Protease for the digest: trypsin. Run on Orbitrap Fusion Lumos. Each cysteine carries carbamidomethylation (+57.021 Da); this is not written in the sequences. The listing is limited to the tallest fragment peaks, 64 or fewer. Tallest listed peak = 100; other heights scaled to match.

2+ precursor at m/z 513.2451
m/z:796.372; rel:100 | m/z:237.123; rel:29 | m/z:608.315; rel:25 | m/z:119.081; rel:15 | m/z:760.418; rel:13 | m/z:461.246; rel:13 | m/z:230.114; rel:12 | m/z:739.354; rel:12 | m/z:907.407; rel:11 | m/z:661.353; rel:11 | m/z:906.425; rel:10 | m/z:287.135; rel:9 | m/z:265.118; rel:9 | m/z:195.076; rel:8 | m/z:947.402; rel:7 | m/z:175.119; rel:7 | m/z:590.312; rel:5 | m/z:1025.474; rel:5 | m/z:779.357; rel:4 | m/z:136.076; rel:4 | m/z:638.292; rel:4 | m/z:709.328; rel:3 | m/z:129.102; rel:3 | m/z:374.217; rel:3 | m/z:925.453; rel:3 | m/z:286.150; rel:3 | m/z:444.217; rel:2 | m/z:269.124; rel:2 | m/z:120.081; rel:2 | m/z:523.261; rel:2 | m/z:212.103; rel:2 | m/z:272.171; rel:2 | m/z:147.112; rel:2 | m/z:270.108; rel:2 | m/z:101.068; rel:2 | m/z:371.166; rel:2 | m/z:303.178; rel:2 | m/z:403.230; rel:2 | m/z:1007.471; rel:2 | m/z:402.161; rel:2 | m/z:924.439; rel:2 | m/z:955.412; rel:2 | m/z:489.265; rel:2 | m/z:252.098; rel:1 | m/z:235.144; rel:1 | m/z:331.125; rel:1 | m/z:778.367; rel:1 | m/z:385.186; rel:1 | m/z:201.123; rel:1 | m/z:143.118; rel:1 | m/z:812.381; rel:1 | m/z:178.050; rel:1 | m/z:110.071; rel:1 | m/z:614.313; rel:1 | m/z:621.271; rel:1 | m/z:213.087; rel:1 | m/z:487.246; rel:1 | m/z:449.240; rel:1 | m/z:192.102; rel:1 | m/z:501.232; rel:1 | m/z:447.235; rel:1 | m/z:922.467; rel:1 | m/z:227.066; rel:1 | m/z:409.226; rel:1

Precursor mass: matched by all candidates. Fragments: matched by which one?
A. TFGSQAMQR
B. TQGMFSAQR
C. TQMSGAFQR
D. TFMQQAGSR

(B)
The number of matched b and y ions is 3 for A, 10 for B, 5 for C and 2 for D.

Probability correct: 99%
Peaks accounted for: 175.12 is y1, 303.18 is y2, 374.22 is y3, 461.25 is y4, 608.32 is y5, 739.35 is y6, 796.37 is y7, 924.44 is y8, 230.11 is b2, 287.14 is b3, 286.15 is y2-NH3, 444.22 is y4-NH3, 778.37 is y7-H2O, 779.36 is y7-NH3, 906.43 is y8-H2O, 907.41 is y8-NH3, 212.10 is b2-H2O, 213.09 is b2-NH3, 269.12 is b3-H2O, 270.11 is b3-NH3, 120.08 is Imm-F